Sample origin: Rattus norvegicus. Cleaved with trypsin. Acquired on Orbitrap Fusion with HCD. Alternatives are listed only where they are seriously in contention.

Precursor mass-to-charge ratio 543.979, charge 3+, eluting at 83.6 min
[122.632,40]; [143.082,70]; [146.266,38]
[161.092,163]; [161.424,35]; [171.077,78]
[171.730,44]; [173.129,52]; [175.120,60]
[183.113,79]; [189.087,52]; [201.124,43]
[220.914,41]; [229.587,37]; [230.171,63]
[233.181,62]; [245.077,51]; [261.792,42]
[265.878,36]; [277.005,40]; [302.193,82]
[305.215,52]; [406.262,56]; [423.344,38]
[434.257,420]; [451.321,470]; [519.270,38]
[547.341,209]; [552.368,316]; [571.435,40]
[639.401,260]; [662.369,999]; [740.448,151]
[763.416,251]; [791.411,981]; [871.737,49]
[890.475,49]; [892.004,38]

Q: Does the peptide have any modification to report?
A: Yes. To report: a TMTpro tag on the N-terminus and a TMTpro tag on K9.

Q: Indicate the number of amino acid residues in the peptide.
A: 9 residues in total.

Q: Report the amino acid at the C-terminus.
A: Lysine, K.

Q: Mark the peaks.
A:
  161.092 internal-TS-CO
  171.077 internal-TS-H2O
  173.129 internal-VT-CO
  183.113 internal-VT-H2O
  189.087 internal-TS
  201.124 internal-VT
  245.077 internal-DE
  305.215 intact tag
  406.262 a1
  434.257 b1
  451.321 y1
  547.341 b2
  552.368 y2
  639.401 y3
  662.369 b3
  740.448 y4
  763.416 a4
  791.411 b4
  890.475 b5

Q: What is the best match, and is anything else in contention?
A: [TMTpro]-ELDEVTSTK[TMTpro], very strong

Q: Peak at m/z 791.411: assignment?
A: m/z 791.411 is b4: the first 4 residues (ELDE), charge 1+.

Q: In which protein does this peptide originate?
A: GRIP and coiled-coil domain-containing protein 2 (Gcc2, D3ZZL9), residues 836 to 844.

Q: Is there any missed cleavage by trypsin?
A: Count: 0.